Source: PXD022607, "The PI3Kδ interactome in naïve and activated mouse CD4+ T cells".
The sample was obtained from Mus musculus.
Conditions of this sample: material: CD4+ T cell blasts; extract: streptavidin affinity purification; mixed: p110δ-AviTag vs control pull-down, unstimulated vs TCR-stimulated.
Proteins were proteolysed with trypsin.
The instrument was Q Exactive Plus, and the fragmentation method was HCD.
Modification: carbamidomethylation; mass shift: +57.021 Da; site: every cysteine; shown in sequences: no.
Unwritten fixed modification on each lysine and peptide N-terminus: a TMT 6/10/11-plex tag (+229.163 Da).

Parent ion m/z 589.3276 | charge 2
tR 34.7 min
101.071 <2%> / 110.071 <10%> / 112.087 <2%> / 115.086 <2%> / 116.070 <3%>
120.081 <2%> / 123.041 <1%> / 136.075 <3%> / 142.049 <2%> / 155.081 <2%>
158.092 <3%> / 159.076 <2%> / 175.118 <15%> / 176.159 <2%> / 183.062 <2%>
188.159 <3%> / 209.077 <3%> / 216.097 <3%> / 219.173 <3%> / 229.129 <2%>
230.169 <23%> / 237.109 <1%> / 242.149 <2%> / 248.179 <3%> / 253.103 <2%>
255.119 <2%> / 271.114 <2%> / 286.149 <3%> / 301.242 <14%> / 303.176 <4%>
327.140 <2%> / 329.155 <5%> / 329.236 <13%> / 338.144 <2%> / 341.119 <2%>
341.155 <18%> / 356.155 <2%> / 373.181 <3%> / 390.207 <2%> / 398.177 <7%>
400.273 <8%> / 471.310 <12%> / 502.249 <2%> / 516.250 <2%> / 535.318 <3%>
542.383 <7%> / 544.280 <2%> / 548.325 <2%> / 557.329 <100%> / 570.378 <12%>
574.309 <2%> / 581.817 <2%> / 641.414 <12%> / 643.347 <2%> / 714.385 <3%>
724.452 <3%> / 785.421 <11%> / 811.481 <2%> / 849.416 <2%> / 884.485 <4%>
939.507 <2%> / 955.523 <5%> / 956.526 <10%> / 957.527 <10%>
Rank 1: VAAVAM(ox)SQR, 0.99
Elemental formula: C46[13C]4H89N14[15N]O15S
Theoretical neutral mass: 1176.6488 Da
Share of listed intensity explained: 66%
Protein: DEAH (Asp-Glu-Ala-His) box polypeptide 37 (Dhx37, Q6NZL1)
Peaks accounted for: immonium Q (101.071); immonium R-NH3 (112.087); y1-NH3 (158.092); y1 (175.118); whole tag (230.169); int(AAV) (242.149); y2-NH3 (286.149); a1 (301.242); y2 (303.176); b1 (329.236); y3-NH3 (373.181); y3 (390.207); b2 (400.273); b3 (471.310); a4 (542.383); y5-CH4SO (544.280); precursor-CH4SO^2 (557.329); b4 (570.378); b5 (641.414); y6-CH4SO (643.347); y7-CH4SO (714.385); b6-CH4SO (724.452); y8-CH4SO (785.421); b7-CH4SO (811.481); y8 (849.416)